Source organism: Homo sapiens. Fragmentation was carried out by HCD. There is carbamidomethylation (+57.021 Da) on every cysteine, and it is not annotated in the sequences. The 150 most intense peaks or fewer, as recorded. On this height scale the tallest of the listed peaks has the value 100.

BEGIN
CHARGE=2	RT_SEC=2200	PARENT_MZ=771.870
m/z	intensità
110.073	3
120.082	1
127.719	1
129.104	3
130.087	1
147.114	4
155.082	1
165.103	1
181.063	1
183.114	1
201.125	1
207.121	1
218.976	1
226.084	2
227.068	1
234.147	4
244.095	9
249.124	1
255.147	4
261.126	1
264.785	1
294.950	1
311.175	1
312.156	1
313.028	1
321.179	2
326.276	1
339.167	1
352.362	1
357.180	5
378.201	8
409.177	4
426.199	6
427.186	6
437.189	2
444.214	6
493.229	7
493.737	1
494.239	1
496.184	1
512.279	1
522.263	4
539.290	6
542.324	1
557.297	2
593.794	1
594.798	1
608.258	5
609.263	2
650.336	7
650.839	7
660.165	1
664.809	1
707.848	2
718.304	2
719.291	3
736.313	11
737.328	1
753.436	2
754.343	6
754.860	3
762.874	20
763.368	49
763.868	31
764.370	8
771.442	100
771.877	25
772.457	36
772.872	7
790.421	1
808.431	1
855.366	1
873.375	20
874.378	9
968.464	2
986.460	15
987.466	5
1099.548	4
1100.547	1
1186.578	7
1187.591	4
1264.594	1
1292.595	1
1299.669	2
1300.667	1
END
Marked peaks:
- y1 +K, 147.11
- y2 +S, 234.15
- y3 +S, 321.18
- y4 +G, 378.20
- y5 +D, 493.23
- y6 +D, 608.26
- y7 +Q, 736.31
- y8 +H, 873.38
- y8²⁺, 437.19
- y9 +L, 986.46
- y10 +I, 1099.55
- y11 +S, 1186.58
- y11²⁺, 593.79
- y12 +L, 1299.67
- y12²⁺, 650.34
- y13²⁺ +D, 707.85
- b2 +QD, 244.10
- b3 +L, 357.18
- b4 +S, 444.21
- b5 +I, 557.30
- y1-H2O, 129.10
- y1-NH3, 130.09
- y7-H2O, 718.30
- y7-NH3, 719.29
- y8-H2O, 855.37
- b2-H2O, 226.08
- b2-NH3, 227.07
- b3-H2O, 339.17
- b4-H2O, 426.20
- b4-NH3, 427.19
- b5-H2O, 539.29
- b7-NH3, 790.42
- b12-NH3, 1292.60
- parent-H2O²⁺, 762.87
- parent-NH3²⁺, 763.37
- parent²⁺, 771.88
- int(LS-H2O), 183.11
- int(LS), 201.13
- int(LHQD), 494.24
- int(HQDD), 496.18
- immonium H, 110.07
- y6 iso1, 609.26
- y12²⁺ iso1, 650.84
- parent-NH3²⁺ iso1, 763.87
- parent-NH3²⁺ iso2, 764.37
- y8 iso1, 874.38
- y9 iso1, 987.47
- y10 iso1, 1100.55
- y11 iso1, 1187.59
- y12 iso1, 1300.67
Peptide: QDLSILHQDDGSSK
Confidence: 90%
Modified residues: none
Calculated mass: 1541.7322 Da
Source protein: Homeobox protein PKNOX1 (PKNOX1, P55347)
Position in protein: 247-260
Organism: Homo sapiens
Order not shown by the fragments: none